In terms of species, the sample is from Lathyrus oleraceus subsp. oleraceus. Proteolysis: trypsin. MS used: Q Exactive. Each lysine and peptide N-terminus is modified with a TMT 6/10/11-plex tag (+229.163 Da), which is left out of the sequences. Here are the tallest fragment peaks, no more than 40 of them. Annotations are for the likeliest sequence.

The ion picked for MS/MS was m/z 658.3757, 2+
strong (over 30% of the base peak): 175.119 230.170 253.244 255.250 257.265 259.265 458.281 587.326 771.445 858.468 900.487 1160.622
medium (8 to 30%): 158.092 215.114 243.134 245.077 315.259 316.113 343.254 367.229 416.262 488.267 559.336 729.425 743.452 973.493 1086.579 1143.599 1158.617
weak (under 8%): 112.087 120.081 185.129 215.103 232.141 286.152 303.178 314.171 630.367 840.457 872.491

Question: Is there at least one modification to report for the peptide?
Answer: Nope.

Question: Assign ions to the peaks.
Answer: 112.087 is immonium R-NH3 | 158.092 is y1-NH3 | 175.119 is y1 | 185.129 is int AL | 215.114 is y2-NH3 | 230.170 is whole tag | 232.141 is y2 | 243.134 is int LE | 245.077 is int DE | 286.152 is y3-NH3 | 303.178 is y3 | 314.171 is int EAL | 315.259 is a1 | 316.113 is int DEA | 343.254 is b1 | 416.262 is y4 | 458.281 is b2 | 587.326 is b3 | 729.425 is y7 | 743.452 is a5 | 771.445 is b5 | 840.457 is y8-H2O | 858.468 is y8 | 872.491 is a6 | 900.487 is b6 | 973.493 is y9

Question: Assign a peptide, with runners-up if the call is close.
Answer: LDEALEIAGR, 99%

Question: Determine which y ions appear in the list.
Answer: y1, y2, y3, y4, y7, y8 and y9.

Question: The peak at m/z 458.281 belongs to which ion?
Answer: The ion b2 accounts for m/z 458.281: the first 2 residues (LD), charge 1+.